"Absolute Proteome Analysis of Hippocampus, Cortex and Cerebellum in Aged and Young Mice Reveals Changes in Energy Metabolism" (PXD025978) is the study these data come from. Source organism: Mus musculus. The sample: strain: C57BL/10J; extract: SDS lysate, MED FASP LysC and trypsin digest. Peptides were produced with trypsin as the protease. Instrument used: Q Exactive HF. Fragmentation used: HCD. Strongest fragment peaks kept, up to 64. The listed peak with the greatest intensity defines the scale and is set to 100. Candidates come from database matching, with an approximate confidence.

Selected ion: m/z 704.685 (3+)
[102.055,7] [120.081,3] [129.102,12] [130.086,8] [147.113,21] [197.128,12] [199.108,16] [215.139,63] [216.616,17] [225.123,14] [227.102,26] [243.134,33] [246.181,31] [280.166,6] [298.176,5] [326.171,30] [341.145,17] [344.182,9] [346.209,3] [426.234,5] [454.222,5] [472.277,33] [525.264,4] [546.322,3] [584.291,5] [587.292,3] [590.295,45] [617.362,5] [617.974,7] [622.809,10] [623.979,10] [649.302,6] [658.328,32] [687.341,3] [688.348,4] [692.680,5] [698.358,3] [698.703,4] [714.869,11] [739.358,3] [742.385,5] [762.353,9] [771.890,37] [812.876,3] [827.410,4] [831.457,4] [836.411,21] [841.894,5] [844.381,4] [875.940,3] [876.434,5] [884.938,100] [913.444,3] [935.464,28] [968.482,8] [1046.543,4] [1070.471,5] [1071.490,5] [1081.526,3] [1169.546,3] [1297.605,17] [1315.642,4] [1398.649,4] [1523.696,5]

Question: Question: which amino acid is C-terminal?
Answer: K (lysine).

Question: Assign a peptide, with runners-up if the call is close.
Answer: ELTPENIAAAREESEPEVK (99%)

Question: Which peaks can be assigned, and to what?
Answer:
884.938 y16 2+
215.139 a2
590.295 y16 3+
771.890 y14 2+
472.277 y4
243.134 b2
658.328 y12 2+
246.181 y2
326.171 b3-H2O
935.464 y17 2+
227.102 internal PE
836.411 y15 2+
147.113 y1
341.145 internal PEN
199.108 internal TP
225.123 b2-H2O
129.102 y1-H2O
714.869 y13 2+
622.809 y11 2+
623.979 y17 3+
344.182 b3
130.086 y1-NH3
102.055 a1
876.434 y16-H2O 2+ 13C
584.291 y5-NH3
827.410 y15-H2O 2+
688.348 y6
1315.642 y12
525.264 internal PENIA
875.940 y16-H2O 2+
587.292 y10 2+